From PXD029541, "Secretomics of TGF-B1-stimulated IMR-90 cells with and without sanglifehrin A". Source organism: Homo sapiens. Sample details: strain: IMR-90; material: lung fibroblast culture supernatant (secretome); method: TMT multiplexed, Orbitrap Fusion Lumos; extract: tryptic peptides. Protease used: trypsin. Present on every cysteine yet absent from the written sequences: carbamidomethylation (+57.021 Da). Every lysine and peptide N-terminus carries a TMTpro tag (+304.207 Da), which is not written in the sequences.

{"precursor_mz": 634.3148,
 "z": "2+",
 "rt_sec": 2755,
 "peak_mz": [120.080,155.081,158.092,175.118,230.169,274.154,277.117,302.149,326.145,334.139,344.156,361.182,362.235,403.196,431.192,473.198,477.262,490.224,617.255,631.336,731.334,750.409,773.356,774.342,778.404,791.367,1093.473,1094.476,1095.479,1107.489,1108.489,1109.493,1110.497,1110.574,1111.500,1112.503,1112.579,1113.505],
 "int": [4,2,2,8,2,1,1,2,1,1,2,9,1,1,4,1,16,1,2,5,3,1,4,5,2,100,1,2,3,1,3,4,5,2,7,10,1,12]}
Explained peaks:
175.118	y1 +R
361.182	y3 +GE
490.224	y4 +E
791.367	y7 +PGF
362.235	b1 +G
477.262	b2 +D
631.336	b4 +PG
778.404	b5 +F
158.092	y1-17
344.156	y3-17
473.198	y4-17
773.356	y7-18
774.342	y7-17
750.409	a5
155.081	internal-PG
277.117	internal-FE
302.149	internal-PGF
334.139	internal-GFE
431.192	internal-PGFE
617.255	internal-PGFEGE
120.080	imm(F)
Top candidate: GDPGFEGER (confidence 99%)
Mods: only the fixed ones; Chemical formula: C48[13C]7H83N13[15N]2O19; Theoretical neutral mass: 1266.6165 Da; Mass error: -1.2 ppm; Explained intensity: 74%; Backbone bonds with an ion: 6 of 8; Organism: Homo sapiens; Observed mass: 1266.615 Da